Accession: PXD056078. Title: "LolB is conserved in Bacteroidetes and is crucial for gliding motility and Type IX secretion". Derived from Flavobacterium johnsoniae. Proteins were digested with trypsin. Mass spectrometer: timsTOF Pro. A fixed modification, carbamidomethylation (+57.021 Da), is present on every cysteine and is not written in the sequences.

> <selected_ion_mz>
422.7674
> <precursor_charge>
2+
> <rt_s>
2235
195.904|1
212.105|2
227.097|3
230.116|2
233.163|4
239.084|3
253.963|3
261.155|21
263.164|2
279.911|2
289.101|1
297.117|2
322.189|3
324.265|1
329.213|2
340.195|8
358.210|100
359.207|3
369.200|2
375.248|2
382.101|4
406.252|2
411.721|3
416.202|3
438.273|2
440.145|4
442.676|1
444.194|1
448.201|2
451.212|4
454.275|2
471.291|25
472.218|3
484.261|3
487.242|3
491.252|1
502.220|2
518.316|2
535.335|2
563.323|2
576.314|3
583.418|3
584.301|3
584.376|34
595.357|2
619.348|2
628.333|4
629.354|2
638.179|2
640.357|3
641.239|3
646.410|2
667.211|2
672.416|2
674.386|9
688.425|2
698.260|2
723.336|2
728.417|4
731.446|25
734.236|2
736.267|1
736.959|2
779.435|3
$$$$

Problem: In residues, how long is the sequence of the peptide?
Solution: It has 7 residues.

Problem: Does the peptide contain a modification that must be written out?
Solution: No, nothing to report.

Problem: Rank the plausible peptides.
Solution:
  IFLIPNK (0.99)

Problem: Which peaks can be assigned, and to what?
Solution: 233.163 [a2] | 261.155 [b2] | 340.195 [y3-H2O] | 358.210 [y3] | 438.273 [internal LIPN] | 454.275 [y4-NH3] | 471.291 [y4] | 584.376 [b5] | 731.446 [y6]

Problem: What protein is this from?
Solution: LysM domain-containing protein (SAMN05444388_103230, A0A1M5KVG6), residues 284 to 290.